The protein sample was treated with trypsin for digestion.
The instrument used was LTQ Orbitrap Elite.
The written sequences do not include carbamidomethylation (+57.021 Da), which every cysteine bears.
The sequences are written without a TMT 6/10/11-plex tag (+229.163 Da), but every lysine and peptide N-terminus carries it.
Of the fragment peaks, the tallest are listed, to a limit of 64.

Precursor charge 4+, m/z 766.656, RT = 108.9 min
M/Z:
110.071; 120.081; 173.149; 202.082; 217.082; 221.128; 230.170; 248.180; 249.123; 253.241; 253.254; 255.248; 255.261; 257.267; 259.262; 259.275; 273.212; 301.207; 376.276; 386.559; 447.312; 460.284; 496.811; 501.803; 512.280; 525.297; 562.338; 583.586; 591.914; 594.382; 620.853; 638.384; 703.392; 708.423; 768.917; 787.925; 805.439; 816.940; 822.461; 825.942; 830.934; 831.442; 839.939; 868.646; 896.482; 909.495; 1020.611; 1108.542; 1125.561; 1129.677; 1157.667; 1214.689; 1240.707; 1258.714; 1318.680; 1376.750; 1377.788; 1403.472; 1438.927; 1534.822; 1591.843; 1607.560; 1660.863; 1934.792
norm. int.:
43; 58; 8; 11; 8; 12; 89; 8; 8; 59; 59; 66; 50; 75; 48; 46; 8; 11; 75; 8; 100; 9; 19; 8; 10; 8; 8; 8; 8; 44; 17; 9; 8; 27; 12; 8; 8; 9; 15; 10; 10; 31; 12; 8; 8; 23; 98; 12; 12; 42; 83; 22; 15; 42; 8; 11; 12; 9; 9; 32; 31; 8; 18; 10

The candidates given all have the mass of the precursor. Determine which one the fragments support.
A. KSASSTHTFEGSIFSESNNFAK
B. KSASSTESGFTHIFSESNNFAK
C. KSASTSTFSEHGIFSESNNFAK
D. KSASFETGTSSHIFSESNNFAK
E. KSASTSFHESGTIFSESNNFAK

Option A. Matched b and y ions: 18 for A, 11 for B, 10 for C, 9 for D and 10 for E.

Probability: 99%
Ions assigned:
110.071,H immonium
120.081,F immonium
202.082,int SN
217.082,int SE
221.128,int TF-CO
230.170,whole tag
249.123,int TF
376.276,y1
386.559,b7^3
447.312,y2
460.284,b5^2
501.803,b6-H2O^2
512.280,b10^3
594.382,y3
620.853,b8-H2O^2
703.392,b9^2
708.423,y4
805.439,y5-NH3
822.461,y5
830.934,b12-H2O^2
839.939,b12^2
896.482,b13^2
909.495,y6
1020.611,b6
1108.542,y8-NH3
1125.561,y8
1129.677,a7
1157.667,b7
1240.707,b8-H2O
1258.714,b8
1534.822,b10
1591.843,b11
1660.863,b12-H2O